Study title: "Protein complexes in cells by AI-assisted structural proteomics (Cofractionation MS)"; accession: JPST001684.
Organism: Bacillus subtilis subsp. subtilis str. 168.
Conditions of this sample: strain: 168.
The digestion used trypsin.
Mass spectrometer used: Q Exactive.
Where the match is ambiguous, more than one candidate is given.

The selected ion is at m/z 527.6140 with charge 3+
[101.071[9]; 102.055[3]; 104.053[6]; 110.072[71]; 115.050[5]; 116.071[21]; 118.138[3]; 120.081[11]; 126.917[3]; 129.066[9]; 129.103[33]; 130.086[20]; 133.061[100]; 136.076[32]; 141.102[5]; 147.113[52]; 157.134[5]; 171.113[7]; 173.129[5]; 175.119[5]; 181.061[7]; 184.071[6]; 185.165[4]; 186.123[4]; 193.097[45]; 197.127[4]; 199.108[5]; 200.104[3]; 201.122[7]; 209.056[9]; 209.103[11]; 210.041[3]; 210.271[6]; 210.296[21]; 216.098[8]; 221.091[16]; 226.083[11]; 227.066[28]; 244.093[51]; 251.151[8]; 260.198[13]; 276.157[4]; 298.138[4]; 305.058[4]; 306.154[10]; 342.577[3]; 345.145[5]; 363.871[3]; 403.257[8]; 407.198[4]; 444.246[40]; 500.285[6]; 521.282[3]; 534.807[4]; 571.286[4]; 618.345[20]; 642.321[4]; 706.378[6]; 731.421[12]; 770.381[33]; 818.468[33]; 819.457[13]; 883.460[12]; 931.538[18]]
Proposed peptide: DQTPAHLSLSQE(me)LK, probability 90%
Modifications: methylation on E12; Intensity explained: 44%; Bonds covered: 10 of 13; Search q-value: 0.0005; Protein match: Iron-sulfur cluster assembly protein SufD (sufD, O32165); Residues: 97-110; Taxon: Bacillus subtilis; Precursor neutral mass: 1579.820 Da; Order taken from the database: D1-Q2, P4-A5, S10-Q11
Peak assignments: 101.071 immonium Q, 110.072 immonium H, 129.103 y1-H2O, 130.086 y1-NH3, 147.113 y1, 216.098 a2, 226.083 b2-H2O, 227.066 b2-NH3, 244.093 b2, 260.198 y2, 306.154 PAH internal, 345.145 b3, 403.257 y3, 534.807 y9++, 618.345 y5, 731.421 y6, 818.468 y7, 931.538 y8